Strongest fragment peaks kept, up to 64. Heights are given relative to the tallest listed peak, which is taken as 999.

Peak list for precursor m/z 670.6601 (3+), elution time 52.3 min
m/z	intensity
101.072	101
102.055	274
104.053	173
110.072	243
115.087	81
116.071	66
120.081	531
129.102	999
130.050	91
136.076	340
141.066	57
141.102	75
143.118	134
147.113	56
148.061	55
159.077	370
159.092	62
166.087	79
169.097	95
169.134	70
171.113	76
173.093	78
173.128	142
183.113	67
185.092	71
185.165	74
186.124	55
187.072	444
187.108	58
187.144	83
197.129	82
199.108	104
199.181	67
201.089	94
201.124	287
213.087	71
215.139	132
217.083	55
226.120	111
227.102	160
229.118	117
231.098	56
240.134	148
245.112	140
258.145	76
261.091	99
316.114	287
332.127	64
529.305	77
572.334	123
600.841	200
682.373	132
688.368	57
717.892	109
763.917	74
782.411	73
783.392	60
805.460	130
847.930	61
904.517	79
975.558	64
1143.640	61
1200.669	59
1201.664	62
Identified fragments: 102.055 -> immonium E, 104.053 -> immonium M, 130.050 -> y1-H2O, 136.076 -> immonium Y, 148.061 -> y1, 159.077 -> a2, 187.072 -> b2, 187.108 -> y3++, 226.120 -> internal-GPA, 227.102 -> y2-H2O, 240.134 -> internal-PAA, 245.112 -> y2, 316.114 -> b3, 332.127 -> internal-AEM, 529.305 -> y4, 572.334 -> y10++, 600.841 -> y11++, 682.373 -> y12++, 717.892 -> y13++, 782.411 -> y14++, 805.460 -> y6, 847.930 -> y15++, 904.517 -> y7, 975.558 -> y8, 1143.640 -> y10, 1200.669 -> y11, 1201.664 -> y11 isotope
Best candidate: DAEMEAYGPAAVYLRKPE (very strong)
Elemental formula: C89H136N22O29S; Theoretical neutral mass: 2008.9564 Da; Precursor mass error: +1.0 ppm; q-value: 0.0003; Observed mass: 2008.958 Da

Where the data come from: The sample material stems from Siniperca chuatsi. Sample details: material: fermented fish (Chouguiyu); treatment: spontaneous fermentation; time: 8 days fermentation; extract: peptide extract (0.01 M HCl, ethanol deproteinised). A protease was not used on the sample before the peptides were measured. Run on Q Exactive HF, fragmented with HCD.